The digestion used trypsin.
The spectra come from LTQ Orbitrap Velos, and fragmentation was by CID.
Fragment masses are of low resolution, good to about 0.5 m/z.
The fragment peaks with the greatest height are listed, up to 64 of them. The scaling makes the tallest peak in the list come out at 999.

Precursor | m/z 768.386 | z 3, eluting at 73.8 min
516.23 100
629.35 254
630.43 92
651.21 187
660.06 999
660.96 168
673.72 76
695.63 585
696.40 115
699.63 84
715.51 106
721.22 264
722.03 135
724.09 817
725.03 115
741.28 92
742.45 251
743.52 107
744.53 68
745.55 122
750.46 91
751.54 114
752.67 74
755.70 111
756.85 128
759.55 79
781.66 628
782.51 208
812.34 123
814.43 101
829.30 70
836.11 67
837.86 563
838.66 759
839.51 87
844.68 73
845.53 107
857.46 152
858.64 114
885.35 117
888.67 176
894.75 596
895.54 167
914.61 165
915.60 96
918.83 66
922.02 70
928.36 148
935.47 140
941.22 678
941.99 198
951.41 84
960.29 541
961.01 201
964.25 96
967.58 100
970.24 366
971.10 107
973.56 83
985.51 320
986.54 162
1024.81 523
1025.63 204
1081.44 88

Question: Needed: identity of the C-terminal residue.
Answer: It is arginine (R).

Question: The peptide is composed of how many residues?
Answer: 21 residues.

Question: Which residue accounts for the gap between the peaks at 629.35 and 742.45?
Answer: Between the peaks lies a gap of 113.10, matching leucine or isoleucine (L/I), for which the residue mass is 113.08.

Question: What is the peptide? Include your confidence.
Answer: {"AAIEMLLDGAPHGNVYSFLER": 0.99}

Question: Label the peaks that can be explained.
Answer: b5 516.23; b6 629.35; b6 isotope 630.43; y11 2+ 660.06; y12 2+ 695.63; y13 2+ 724.09; b7 742.45; b7 isotope 743.52; b15 2+ 745.55; y14 2+ 781.66; y6 814.43; y15 2+ 837.86; b8 857.46; y16 2+ 894.75; y17 2+ 960.29; b10 985.51; b10 isotope 986.54; y18 2+ 1024.81

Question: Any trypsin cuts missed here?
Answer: None were missed.

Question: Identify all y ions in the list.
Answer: y6, y11, y12, y13, y14, y15, y16, y17 and y18.

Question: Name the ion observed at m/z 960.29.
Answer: The ion observed at m/z 960.29 is y17 2+. It represents the last 17 residues (MLLDGAPHGNVYSFLER), charge 2+.